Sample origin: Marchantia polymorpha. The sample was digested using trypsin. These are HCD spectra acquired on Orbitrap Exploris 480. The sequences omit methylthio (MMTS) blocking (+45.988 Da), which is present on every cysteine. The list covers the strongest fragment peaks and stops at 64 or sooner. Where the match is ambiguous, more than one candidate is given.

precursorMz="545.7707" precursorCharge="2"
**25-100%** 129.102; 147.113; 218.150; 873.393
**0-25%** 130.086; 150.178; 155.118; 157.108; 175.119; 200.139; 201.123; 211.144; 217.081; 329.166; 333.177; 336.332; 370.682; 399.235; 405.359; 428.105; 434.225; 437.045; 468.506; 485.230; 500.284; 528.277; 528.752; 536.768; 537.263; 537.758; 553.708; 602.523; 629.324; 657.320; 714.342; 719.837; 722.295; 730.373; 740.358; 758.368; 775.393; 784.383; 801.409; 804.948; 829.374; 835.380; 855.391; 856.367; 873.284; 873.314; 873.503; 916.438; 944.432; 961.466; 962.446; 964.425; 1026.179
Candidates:
1) RLEEETDAK | 0.99
Calculated mass: 1089.5302 Da | Bonds covered: 6 of 8 | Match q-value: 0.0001 | Stretches of unproven order: R1-E3
Fragment matches: 147.113 y1; 218.150 y2; 333.177 y3; 434.225 y4; 399.235 b3; 528.277 b4; 657.320 b5; 329.166 b5++; 758.368 b6; 873.393 b7; 944.432 b8; 129.102 y1-H2O; 130.086 y1-NH3; 200.139 y2-H2O; 201.123 y2-NH3; 740.358 b6-H2O; 370.682 b6-H2O++; 855.391 b7-H2O; 856.367 b7-NH3; 500.284 a4; 629.324 a5; 730.373 a6; 916.438 a8; 536.768 parent-H2O++; 537.263 parent-NH3++; 217.081 internal TD